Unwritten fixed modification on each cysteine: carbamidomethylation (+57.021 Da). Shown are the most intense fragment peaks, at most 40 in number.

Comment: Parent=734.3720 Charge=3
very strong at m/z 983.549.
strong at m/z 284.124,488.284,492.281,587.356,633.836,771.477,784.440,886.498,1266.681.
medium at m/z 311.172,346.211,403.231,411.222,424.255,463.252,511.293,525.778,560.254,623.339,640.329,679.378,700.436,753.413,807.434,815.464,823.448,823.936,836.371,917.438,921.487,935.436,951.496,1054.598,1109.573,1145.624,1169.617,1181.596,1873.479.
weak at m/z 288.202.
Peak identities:
| m/z | ion |
|---|---|
| 288.202 | y2 |
| 488.284 | y4 |
| 587.356 | y5 |
| 700.436 | y6 |
| 771.477 | y7 |
| 886.498 | y8 |
| 983.549 | y9 |
| 492.281 | y9^2+ |
| 1054.598 | y10 |
| 1169.617 | y11 |
| 1266.681 | y12 |
| 633.836 | y12^2+ |
| 560.254 | b5 |
| 836.371 | b7 |
| 935.436 | b8 |
| 917.438 | b8-H2O |
| 284.124 | internal PDA |
Possible sequences: {"IDETTFEVPDAPDALVEALR": "near certain, 99%"}
Formula: C97H153N23O35; Error: +1.9 ppm; Matched intensity: 62%; Cleavages seen: 12 of 19; Source protein: Non-ribosomal peptide synthase/polyketide synthase (MXAN_4299, Q1D4E9); Protein positions: 2403-2422

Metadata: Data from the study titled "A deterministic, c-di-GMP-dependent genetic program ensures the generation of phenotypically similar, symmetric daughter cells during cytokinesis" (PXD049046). Derived from Myxococcus xanthus. Recorded for this sample: material: cells; treatment: biotin 100 µM and cephalexin 35 µg/ml; time: 4 h; medium: 1% CTT liquid medium; extract: streptavidin enrichment of biotinylated proteins, on-bead tryptic digest. Proteolysis: trypsin. These are HCD spectra acquired on Orbitrap Exploris 480.